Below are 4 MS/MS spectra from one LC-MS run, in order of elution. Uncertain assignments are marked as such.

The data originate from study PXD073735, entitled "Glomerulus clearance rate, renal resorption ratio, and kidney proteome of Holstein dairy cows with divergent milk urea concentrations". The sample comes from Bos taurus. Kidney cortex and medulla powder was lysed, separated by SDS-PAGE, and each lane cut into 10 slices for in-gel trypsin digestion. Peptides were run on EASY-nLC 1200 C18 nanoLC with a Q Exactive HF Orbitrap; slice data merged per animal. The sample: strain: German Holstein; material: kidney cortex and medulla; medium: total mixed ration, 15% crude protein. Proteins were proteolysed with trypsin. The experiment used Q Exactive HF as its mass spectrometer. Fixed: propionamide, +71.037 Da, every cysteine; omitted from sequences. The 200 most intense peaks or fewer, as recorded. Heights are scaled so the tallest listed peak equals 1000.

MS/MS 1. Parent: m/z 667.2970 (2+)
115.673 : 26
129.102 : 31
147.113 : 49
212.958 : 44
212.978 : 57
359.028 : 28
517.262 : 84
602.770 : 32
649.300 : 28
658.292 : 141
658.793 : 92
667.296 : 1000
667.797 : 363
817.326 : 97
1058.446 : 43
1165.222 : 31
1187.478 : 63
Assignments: 129.102 y1-H2O; 147.113 y1; 517.262 y5; 602.770 y11++; 658.292 parent-H2O++; 658.793 parent-H2O++ isotope; 667.296 parent++; 667.797 parent++ isotope; 817.326 b7; 1058.446 b10; 1187.478 b11
Proposed sequence: EREGSEEPSGEK
Assignment confidence: high, 85%
Alternatives: none of these (very low, 15%)
Precursor mass error: +0.1 ppm
Matched intensity: 90%
Order not fixed by the main ion series: R2-E7, P8-G10

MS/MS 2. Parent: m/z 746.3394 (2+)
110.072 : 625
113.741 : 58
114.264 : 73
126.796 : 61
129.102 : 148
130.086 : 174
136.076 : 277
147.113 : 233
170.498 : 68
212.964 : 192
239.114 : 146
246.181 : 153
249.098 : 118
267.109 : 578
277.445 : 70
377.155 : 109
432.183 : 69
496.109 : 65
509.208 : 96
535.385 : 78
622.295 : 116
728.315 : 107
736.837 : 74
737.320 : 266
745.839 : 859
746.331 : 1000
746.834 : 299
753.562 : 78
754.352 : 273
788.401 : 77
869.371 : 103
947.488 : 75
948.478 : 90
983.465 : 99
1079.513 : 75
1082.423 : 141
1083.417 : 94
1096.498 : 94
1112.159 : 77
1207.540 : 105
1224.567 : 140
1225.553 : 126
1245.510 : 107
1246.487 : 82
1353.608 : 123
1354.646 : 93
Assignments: no assignments
Proposed sequence: no reliable match

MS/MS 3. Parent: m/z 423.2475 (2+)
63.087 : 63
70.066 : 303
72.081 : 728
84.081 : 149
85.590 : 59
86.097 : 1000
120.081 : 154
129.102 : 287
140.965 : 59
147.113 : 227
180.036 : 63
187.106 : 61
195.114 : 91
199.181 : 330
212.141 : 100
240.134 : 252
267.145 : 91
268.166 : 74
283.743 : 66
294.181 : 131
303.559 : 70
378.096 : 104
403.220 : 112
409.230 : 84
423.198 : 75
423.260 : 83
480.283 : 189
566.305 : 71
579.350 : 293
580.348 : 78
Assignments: no assignments
Proposed sequence: none found

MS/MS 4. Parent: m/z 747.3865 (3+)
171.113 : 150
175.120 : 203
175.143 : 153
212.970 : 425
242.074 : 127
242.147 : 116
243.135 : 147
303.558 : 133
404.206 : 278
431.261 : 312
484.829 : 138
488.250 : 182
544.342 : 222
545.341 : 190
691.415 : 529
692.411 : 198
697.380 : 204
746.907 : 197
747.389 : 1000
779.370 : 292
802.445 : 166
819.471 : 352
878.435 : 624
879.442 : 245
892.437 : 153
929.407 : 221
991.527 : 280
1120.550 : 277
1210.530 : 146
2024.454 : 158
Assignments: no assignments
Proposed sequence: none found